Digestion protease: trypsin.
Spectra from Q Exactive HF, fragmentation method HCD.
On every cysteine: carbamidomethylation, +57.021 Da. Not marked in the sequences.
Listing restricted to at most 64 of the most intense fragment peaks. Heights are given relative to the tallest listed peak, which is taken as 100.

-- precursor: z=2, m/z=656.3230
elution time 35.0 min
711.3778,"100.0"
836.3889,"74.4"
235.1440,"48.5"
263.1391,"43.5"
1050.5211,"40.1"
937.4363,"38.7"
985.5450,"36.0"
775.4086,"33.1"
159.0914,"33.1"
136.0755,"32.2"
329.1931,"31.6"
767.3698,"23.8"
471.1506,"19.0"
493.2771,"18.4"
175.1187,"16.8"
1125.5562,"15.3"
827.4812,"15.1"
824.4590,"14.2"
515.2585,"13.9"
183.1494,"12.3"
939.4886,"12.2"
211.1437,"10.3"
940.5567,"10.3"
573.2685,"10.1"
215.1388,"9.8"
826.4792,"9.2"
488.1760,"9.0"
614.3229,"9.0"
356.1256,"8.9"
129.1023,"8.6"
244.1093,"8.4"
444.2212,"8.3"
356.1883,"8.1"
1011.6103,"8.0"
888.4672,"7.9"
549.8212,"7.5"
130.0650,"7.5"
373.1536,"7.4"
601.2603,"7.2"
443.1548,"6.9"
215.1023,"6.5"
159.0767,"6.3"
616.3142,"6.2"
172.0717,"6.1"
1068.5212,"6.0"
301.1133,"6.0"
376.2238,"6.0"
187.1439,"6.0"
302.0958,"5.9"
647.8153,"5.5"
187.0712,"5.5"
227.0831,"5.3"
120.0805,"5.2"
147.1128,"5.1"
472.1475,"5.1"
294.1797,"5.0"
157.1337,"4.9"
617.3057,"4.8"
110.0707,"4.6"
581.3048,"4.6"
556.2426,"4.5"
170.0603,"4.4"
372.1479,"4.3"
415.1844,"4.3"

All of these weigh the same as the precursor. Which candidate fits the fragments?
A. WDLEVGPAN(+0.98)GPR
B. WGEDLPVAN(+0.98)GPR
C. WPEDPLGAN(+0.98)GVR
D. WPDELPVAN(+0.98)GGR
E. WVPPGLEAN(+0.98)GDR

B.

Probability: 0.99
Peak labels:
159.0914,imm W
175.1187,y1
244.1093,b2
302.0958,internal-GED
329.1931,y3
356.1883,y7²⁺
373.1536,b3
415.1844,internal-GEDL
444.2212,y4
488.1760,b4
515.2585,y5
573.2685,a5
601.2603,b5
614.3229,y6
647.8153,precursor-NH3²⁺
711.3778,y7
824.4590,y8
939.4886,y9
1050.5211,y10-H2O
1068.5212,y10
1125.5562,y11